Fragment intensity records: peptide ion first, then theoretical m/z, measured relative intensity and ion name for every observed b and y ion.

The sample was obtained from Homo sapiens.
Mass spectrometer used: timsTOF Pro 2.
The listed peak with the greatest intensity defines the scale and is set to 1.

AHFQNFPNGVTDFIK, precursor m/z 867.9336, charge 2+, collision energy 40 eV
356.172,1.000 b3+
407.265,0.260 y3+
484.230,0.900 b4+
522.292,0.560 y4+
598.273,0.520 b5+
722.408,0.220 y6+
745.342,0.940 b6+
990.525,0.860 y9+
1112.527,0.560 b10+
1137.594,0.440 y10+
1251.637,0.200 y11+

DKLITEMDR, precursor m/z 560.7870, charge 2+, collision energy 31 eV
357.213,0.089 b3+
421.186,0.226 y3+
470.297,0.218 b4+
550.229,0.242 y4+
651.277,0.613 y5+
764.361,1.000 y6+
877.445,0.564 y7+

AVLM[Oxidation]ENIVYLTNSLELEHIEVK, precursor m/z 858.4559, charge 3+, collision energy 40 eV
284.197,0.676 b3+
375.224,0.270 y3+
431.232,0.270 b4+
498.772,0.514 y8++
625.367,0.149 y5+
674.318,0.176 b6+
706.375,0.311 y12++
754.409,0.446 y6+
787.402,1.000 b7+
886.470,0.203 b8+
893.983,0.284 y15++
950.525,0.662 y16++
996.536,0.432 y8+
1049.534,0.392 b9+
1072.068,0.392 y18++
1109.620,0.378 y9+
1145.585,0.703 y19++
1164.593,0.135 b20++
1524.827,0.432 y13+

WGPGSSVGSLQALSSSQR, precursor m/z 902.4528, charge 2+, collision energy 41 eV
175.119,0.171 y1+
303.178,0.181 y2+
341.161,0.084 b3+
390.210,0.197 y3+
398.182,0.201 b4+
477.242,0.736 y4+
485.214,0.224 b5+
564.274,1.000 y5+
572.246,0.321 b6+
671.315,0.501 b7+
677.358,0.378 y6+
728.336,0.191 b8+
748.395,0.448 y7+
815.368,0.033 b9+
876.453,0.519 y8+
928.452,0.037 b10+
989.537,0.321 y9+
1056.511,0.100 b11+
1076.569,0.184 y10+
1127.548,0.033 b12+
1133.591,0.666 y11+
1232.659,0.284 y12+
1240.632,0.147 b13+
1319.691,0.241 y13+
1327.664,0.040 b14+
1406.723,0.141 y14+
1414.696,0.077 b15+
1463.745,0.077 y15+
1560.798,0.033 y16+
1617.819,0.033 y17+

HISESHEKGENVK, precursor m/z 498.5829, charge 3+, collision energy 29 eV
251.150,0.883 b2+
346.162,0.584 b6++
402.217,0.325 y7++
410.683,0.753 b7++
467.225,0.909 b4+
470.746,0.260 y8++
474.730,0.520 b8++
503.241,0.273 b9++
514.262,0.130 y9++
546.288,1.000 y5+
554.257,0.532 b5+
622.299,0.636 y11++
624.784,0.779 b11++
674.383,0.844 y6+
678.841,0.143 y12++
691.316,0.156 b6+
803.426,0.506 y7+
940.485,0.169 y8+
948.453,0.312 b8+

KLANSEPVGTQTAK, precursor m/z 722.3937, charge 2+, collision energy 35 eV
313.223,0.840 b3+
319.198,1.000 y3+
447.256,0.330 y4+
548.304,0.298 y5+
605.325,0.245 y6+
643.341,0.298 b6+
704.394,0.809 y7+
801.446,0.511 y8+
839.462,0.234 b8+
930.489,0.255 y9+
997.531,0.458 b10+
1017.521,0.521 y10+
1125.590,0.234 b11+
1131.564,0.330 y11+
1202.601,0.351 y12+
1226.638,0.479 b12+
1297.675,0.117 b13+
1315.685,0.447 y13+